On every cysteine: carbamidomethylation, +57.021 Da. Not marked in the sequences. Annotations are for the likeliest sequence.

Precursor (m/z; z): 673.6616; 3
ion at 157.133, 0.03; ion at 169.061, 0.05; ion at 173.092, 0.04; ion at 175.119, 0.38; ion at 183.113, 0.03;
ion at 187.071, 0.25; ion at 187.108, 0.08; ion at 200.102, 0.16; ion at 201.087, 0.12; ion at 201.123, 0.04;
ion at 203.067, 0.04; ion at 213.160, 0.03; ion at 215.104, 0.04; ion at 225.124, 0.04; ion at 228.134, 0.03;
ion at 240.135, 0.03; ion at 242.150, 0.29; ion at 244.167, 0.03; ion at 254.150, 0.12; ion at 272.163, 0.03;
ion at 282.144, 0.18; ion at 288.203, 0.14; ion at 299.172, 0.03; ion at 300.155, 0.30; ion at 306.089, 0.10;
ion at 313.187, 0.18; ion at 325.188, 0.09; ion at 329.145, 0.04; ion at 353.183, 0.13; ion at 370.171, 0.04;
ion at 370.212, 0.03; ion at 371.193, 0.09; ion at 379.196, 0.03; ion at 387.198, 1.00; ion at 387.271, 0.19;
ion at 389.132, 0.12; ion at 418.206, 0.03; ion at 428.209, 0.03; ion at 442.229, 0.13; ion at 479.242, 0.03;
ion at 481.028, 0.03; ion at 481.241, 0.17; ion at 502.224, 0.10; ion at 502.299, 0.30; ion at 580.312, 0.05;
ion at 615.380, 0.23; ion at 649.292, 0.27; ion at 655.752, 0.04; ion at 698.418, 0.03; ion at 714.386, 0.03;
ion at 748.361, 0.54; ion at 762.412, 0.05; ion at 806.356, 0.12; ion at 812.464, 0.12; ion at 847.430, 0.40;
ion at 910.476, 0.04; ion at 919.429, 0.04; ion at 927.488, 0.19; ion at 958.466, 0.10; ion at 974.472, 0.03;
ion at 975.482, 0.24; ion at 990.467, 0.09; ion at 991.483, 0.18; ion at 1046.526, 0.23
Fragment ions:
175.12 → y1
288.20 → y2
387.27 → y3
502.30 → y4
615.38 → y5
762.41 → y6
991.48 → y8
242.15 → b2
313.19 → b3
442.23 → b4
698.42 → y6-CH4SO
812.46 → y7-CH4SO
927.49 → y8-CH4SO
225.12 → b2-NH3
329.15 → int QAE
389.13 → int SDAD
Suggested sequence: LQAEVSDADVDNM(+15.99)LDVLR
Assignment confidence: 0.99
Elemental formula: C83H139N23O33S | Theoretical neutral mass: 2017.9626 Da | Error: +0.2 ppm | Matched intensity: 31% | From protein: Trigger factor (tig, Q9I2U2) | Organism: Pseudomonas aeruginosa | Precursor neutral mass: 2017.963 Da | Order taken from the database: L1-Q2, V5-V10, D11-N12
Looks chimeric with: EGLAQVVFDPDR [z=2] - b2 187.07, b3 300.16, b4 371.19, y3 387.20, y4 502.22, y5 649.29, y6 748.36, y7 847.43, y8 975.48, y9 1046.53

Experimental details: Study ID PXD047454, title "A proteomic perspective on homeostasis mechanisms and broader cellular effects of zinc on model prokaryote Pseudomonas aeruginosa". The sample was prepared from Pseudomonas aeruginosa PAO1. Experimental condition: material: cells; medium: M9 minimal medium; time: 16 h (mid-log phase). The enzyme used for digestion was trypsin. Acquisition was done on Q Exactive.